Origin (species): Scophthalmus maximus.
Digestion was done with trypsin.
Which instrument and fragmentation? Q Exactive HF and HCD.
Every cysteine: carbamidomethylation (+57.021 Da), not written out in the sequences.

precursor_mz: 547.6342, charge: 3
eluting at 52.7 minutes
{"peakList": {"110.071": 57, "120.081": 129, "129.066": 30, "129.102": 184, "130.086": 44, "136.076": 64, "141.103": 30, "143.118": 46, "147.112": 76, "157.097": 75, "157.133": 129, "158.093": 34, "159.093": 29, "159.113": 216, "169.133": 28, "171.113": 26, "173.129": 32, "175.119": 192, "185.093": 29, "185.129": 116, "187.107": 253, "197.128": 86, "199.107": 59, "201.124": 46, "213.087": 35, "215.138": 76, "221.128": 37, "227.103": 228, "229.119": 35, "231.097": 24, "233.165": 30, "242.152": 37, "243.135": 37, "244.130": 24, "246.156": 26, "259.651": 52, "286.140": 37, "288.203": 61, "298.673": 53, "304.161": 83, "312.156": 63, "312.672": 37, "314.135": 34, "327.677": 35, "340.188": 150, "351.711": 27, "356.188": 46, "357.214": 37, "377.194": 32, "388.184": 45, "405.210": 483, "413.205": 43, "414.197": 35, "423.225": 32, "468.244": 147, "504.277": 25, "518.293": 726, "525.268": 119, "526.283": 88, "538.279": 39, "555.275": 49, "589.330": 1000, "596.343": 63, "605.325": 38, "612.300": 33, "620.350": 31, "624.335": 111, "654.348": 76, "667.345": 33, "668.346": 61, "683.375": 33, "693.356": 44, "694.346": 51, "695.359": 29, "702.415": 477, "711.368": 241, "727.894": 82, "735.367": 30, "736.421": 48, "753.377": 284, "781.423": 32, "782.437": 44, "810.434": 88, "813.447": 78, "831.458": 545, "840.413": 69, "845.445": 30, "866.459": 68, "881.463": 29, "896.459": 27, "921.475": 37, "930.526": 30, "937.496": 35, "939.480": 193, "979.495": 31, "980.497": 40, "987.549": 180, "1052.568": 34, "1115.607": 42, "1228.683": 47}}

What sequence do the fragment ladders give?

The precursor at m/z 547.6342, charge 3+, has a neutral mass of 1639.881 Da.

The y series is read from the C-terminus and starts from water plus a proton (19.018):
y1 175.119: +156.101 = R
y2 304.161: +129.042 = E
y3 405.210: +101.049 = T
y4 518.293: +113.083 = L/I
y5 589.330: +71.037 = A
y6 702.415: +113.085 = L/I
y7 831.458: +129.043 = E
y8 930.526: +99.068 = V
y9 987.549: +57.023 = G
y10 1115.607: +128.058 = Q
y11 1228.683: +113.076 = L/I
From the final y ion to the whole peptide (MH+): 412.21 = residues left unassigned

The b series goes from the N-terminus, and its starting value is a proton (1.007):
b2 187.107: +186.100 = maybe S + V; order not shown
b4 413.205: +226.098 = maybe E + P; order not shown
b5 526.283: +113.078 = L/I
b6 654.348: +128.065 = Q
b7 711.368: +57.020 = G
b8 810.434: +99.066 = V
b9 939.480: +129.046 = E
b10 1052.568: +113.088 = L/I

Together the steps give (186.100 Da)(226.098 Da)LQGVELALTER, with each open stretch written as its mass. Read L as L or I.

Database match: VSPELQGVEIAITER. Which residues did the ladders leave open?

VS accounts for the 186.100 gap (calc. 186.100).
PE accounts for the 226.098 gap (calc. 226.095).
Total: 1639.878 Da calculated, 1639.881 Da from the precursor.

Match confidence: almost certain
Fragment annotation: 175.12: y1; 304.16: y2; 405.21: y3; 518.29: y4; 259.65: y4++; 589.33: y5; 702.42: y6; 351.71: y6++; 831.46: y7; 930.53: y8; 987.55: y9; 1115.61: y10; 1228.68: y11; 727.89: y13++; 187.11: b2; 413.21: b4; 526.28: b5; 654.35: b6; 711.37: b7; 810.43: b8; 939.48: b9; 1052.57: b10; 158.09: y1-NH3; 388.18: y3-NH3; 813.45: y7-H2O; 693.36: b7-H2O; 694.35: b7-NH3; 921.48: b9-H2O; 159.11: a2; 683.38: a7; 782.44: a8; 129.10: int GV-CO; 157.10: int GV; 157.13: int IA-CO; 185.09: int SP; 185.13: int IA; 197.13: int IT-H2O; 199.11: int PE-CO; 201.12: int VE-CO; 213.09: int TE-H2O; 215.14: int IT; 227.10: int PE; 229.12: int VE; 231.10: int TE; 242.15: int LQ; 243.14: int EL; 286.14: int GVE; 314.14: int SPE; 340.19: int PEL; 414.20: int QGVE; 468.24: int PELQ; 525.27: int PELQG; 624.34: int PELQGV